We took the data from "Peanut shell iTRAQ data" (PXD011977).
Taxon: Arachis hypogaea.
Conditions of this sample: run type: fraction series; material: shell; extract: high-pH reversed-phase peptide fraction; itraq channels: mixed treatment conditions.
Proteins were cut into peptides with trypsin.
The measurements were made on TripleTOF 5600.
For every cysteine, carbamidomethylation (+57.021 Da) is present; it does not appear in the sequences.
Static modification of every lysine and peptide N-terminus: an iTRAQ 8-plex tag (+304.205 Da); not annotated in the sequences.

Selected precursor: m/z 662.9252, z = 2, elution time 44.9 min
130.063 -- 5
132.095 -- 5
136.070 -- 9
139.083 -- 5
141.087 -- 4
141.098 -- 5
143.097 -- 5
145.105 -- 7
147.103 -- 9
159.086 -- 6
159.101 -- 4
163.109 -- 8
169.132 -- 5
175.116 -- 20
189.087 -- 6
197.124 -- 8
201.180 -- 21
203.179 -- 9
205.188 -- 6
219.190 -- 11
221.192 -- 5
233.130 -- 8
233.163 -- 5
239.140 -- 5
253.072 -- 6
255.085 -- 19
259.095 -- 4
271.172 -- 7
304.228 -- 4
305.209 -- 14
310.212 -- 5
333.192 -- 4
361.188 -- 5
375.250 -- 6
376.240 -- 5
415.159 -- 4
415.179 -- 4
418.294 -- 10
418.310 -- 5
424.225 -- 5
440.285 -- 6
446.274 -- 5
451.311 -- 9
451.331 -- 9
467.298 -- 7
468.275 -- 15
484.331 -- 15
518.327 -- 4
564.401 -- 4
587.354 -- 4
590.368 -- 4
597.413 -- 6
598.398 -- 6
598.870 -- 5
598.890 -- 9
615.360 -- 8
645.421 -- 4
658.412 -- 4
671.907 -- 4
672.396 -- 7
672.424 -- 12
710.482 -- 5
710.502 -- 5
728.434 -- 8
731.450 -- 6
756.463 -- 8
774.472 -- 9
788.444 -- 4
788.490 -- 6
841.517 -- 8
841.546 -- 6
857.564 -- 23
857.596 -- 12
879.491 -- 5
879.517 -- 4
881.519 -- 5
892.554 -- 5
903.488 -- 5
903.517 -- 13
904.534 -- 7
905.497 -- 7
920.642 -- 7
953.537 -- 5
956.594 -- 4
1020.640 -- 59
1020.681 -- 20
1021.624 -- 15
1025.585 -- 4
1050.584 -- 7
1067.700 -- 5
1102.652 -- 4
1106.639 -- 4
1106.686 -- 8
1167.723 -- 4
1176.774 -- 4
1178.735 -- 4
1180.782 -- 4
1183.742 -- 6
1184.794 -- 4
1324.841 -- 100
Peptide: YFILPVLR (0.90)
Calculated monoisotopic mass: 1323.8221 Da; Error: +10.3 ppm; Matched intensity: 27%; Bond coverage: 5 of 7; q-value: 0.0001; Neutral mass: 1323.836 Da; Stretches of unproven order: P5-L7
Assignments: 175.116 (y1) | 271.172 (y2-NH3) | 440.285 (a1) | 467.298 (y4-NH3) | 468.275 (b1) | 484.331 (y4) | 587.354 (a2) | 597.413 (y5) | 615.360 (b2) | 710.502 (y6) | 728.434 (b3) | 841.517 (b4) | 857.564 (y7) | 1324.841 (p)